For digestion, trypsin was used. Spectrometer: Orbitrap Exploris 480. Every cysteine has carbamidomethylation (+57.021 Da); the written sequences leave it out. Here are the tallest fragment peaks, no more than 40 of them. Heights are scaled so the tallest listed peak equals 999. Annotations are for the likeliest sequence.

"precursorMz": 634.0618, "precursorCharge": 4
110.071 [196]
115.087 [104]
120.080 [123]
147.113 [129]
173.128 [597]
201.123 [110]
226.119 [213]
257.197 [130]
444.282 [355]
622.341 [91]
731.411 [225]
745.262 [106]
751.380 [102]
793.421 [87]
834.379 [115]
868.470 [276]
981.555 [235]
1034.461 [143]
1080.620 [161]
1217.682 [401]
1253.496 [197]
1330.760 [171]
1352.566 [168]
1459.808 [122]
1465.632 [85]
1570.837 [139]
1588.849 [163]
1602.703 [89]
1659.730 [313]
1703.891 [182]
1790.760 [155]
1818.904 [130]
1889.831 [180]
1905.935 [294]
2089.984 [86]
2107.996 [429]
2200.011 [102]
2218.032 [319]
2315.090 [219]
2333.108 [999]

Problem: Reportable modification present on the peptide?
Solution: Nope.

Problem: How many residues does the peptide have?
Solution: 23 amino acid residues.

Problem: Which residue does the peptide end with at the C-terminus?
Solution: The residue is lysine (K).

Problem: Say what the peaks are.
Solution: {"y1": 147.113, "y4": 444.282, "y7": 731.411, "y8": 868.470, "y9": 981.555, "y10": 1080.620, "y11": 1217.682, "y12": 1330.760, "y13": 1459.808, "y14": 1588.849, "y15": 1703.891, "y16": 1818.904, "y17": 1905.935, "y19": 2107.996, "y21": 2333.108, "b2": 201.123, "y14-H2O": 1570.837, "y20-H2O": 2218.032, "y21-H2O": 2315.090, "a2": 173.128, "internal PQ": 226.119, "immonium H": 110.071}

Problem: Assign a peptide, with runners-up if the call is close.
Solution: SIPQSDSDDEELHVIHGMVPSLK 99%

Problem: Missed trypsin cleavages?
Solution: Count: 0.

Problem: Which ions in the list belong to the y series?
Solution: y1, y4, y7, y8, y9, y10, y11, y12, y13, y14, y15, y16, y17, y19 and y21.

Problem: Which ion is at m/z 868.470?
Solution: The identity of the m/z 868.470 peak is y8: the last 8 residues (HGMVPSLK), charge 1+.

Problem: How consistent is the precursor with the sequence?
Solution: The calculated m/z comes out at 634.0614, for an error of +0.6 ppm.